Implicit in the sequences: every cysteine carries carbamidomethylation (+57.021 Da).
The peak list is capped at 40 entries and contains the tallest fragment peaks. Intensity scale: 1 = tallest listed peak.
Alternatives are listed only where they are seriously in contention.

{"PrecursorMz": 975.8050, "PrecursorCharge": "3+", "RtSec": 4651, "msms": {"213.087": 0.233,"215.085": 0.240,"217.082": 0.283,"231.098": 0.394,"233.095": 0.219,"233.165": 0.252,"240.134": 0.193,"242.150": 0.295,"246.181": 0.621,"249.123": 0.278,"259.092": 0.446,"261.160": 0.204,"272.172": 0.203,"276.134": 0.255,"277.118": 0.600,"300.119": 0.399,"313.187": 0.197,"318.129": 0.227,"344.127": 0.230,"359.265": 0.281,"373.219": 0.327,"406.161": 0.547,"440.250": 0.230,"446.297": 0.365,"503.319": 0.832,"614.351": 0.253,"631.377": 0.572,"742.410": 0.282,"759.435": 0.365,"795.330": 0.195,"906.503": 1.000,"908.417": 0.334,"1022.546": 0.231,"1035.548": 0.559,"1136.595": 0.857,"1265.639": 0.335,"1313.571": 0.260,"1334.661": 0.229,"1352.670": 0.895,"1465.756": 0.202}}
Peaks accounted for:
246.181: y2 +VK
359.265: y3 +I
446.297: y4 +S
503.319: y5 +G
631.377: y6 +Q
759.435: y7 +Q
906.503: y8 +F
1035.548: y9 +E
1136.595: y10 +T
1265.639: y11 +E
1352.670: y12 +S
1465.756: y13 +L
233.095: b2 +MT
795.330: b7
908.417: b8 +L
1313.571: b11 +FEE
614.351: y6-NH3
742.410: y7-NH3
1334.661: y12-H2O
215.085: b2-H2O
344.127: b3-H2O
213.087: internal-TE-H2O
217.082: internal-ES
231.098: internal-TE
233.165: internal-LF-CO
242.150: internal-QL
249.123: internal-FE-CO
259.092: internal-EE
261.160: internal-LF
276.134: internal-FQ
277.118: internal-FE
300.119: internal-TES-H2O
313.187: internal-AQL
318.129: internal-TES
406.161: internal-FEE
Ranking:
1) MTESFAQLFEEFLSETEFQQGSIVK - 0.99
PTMs: none
Monoisotopic mass: 2924.3790 Da
Explained intensity: 92%
Backbone bonds with an ion: 16 of 24
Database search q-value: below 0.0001
Protein's organism: Aliivibrio salmonicida
Residues whose order the peaks leave open: M1-T2, E3-Q7, F9-E11, V24-K25

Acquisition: Organism(s): Aliivibrio salmonicida LFI1238. Proteins were subjected to digestion with trypsin. Setup: Q Exactive, HCD.